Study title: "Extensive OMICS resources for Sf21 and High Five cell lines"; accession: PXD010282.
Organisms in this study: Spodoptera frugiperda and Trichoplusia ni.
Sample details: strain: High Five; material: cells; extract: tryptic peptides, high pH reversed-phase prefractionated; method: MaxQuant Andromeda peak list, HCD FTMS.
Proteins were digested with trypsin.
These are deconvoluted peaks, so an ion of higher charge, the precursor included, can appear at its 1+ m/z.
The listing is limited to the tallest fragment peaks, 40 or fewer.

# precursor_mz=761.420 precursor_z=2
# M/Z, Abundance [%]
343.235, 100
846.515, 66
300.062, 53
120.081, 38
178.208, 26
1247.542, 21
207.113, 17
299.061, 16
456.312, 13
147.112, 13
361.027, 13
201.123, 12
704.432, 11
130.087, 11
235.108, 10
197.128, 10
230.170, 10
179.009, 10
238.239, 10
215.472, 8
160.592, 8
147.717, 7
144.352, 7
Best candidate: FSLDNVAATFIPVK
Match probability: 0.90
Competing matches: none found
Modified residues: none
Chemical formula: C72H112N16O20
Calculated mass: 1520.8239 Da
Matched intensity: 62%
Protein match: RNA helicase (LOC113496546, A0A7E5VTD7)
Species: Trichoplusia ni
Order taken from the database: F1-S2, L3-V6, T9-F10, P12-V13
Peaks accounted for: 120.081 Imm-F; 130.087 y(1)-NH3; 147.112 y(1); 197.128 int PV; 201.123 int SL; 207.113 a(2); 235.108 b(2); 343.235 y(3); 456.312 y(4); 704.432 y(6); 846.515 y(8)